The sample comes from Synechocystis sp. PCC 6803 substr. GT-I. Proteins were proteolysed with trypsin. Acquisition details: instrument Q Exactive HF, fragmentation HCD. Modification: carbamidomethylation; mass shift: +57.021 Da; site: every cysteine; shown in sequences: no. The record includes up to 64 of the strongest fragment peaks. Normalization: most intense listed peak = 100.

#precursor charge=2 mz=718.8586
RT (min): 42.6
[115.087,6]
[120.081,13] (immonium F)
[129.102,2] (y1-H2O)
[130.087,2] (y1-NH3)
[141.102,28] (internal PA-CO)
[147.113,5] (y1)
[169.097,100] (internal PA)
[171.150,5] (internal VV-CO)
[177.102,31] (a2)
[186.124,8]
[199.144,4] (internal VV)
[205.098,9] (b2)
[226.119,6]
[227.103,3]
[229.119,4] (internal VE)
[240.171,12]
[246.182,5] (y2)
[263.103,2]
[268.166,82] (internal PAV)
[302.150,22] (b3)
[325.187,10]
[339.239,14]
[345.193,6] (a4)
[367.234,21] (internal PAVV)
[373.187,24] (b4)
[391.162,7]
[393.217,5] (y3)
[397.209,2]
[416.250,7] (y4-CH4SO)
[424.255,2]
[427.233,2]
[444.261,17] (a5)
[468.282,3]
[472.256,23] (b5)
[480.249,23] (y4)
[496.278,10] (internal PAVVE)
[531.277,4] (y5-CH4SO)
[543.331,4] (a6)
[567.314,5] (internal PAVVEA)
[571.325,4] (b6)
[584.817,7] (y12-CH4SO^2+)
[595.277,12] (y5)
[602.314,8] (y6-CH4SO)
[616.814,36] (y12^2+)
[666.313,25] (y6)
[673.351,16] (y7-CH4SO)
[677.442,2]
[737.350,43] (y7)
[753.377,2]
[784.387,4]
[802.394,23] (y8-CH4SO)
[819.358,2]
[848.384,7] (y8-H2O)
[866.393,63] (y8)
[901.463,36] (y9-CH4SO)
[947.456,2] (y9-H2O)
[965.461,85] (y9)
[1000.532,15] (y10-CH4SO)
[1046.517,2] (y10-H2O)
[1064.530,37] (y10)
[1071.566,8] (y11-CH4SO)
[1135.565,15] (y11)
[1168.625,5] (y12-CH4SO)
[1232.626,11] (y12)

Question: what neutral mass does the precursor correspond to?
The neutral mass is 1435.703 Da, from (m/z − 1.00728) × 2.

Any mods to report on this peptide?
Yes. To report: oxidation on M12.

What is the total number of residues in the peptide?
It contains 14 residues.

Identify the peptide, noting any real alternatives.
GFPAVVEAADSM(+15.99)VK
Estimated probability: 99%

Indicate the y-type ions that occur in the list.
y1, y2, y3, y4, y5, y6, y7, y8, y9, y10, y11 and y12.

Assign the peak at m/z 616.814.
The signal at m/z 616.814 corresponds to y12^2+, namely the last 12 residues (PAVVEAADSMVK), charge 2+.